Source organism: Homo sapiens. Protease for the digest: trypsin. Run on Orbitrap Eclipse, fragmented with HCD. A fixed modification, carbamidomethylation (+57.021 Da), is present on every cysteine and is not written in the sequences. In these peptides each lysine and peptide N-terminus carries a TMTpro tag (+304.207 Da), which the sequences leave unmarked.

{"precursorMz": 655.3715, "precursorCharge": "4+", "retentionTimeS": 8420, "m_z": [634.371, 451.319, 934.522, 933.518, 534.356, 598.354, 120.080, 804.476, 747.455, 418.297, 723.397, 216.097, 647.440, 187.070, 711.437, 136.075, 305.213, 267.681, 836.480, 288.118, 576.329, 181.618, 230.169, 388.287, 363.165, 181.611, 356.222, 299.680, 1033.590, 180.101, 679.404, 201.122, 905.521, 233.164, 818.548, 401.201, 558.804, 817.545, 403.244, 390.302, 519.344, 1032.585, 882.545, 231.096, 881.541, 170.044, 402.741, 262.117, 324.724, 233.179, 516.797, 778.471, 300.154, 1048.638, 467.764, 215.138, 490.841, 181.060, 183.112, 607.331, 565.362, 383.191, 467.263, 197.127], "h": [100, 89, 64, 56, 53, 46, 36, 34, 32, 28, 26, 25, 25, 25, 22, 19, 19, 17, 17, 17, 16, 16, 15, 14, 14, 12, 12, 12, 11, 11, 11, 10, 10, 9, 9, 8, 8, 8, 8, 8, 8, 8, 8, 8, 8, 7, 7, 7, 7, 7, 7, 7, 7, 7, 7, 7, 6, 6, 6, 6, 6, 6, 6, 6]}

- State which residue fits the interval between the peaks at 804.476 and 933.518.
  Observed difference: 129.042. Matching residue: glutamate (E). Residue mass: 129.043.

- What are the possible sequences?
  ITDIGEVSQFLTEGIIM(+15.99)K
Estimated confidence: confident

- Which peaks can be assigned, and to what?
  120.080 = F immonium, 187.070 = GE internal, 197.127 = LT-H2O internal, 215.138 = LT internal, 216.097 = SQ internal, 231.096 = TE internal, 267.681 = y2-CH4SO^2+, 288.118 = TEG internal, 299.680 = y2^2+, 300.154 = IGE internal, 305.213 = tag ion, 356.222 = y3^2+, 363.165 = SQF internal, 390.302 = a1, 401.201 = LTEG internal, 418.297 = b1, 451.319 = y1, 519.344 = b2, 534.356 = y2-CH4SO, 598.354 = y2, 634.371 = b3, 647.440 = y3-CH4SO, 711.437 = y3, 747.455 = b4, 804.476 = b5, 817.545 = y5-CH4SO, 881.541 = y5, 882.545 = y5 isotope, 905.521 = a6, 933.518 = b6, 934.522 = b6 isotope, 1032.585 = b7

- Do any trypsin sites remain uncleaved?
  Zero.

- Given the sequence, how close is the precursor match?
  The theoretical m/z is 655.3706, which gives an error of +1.3 ppm.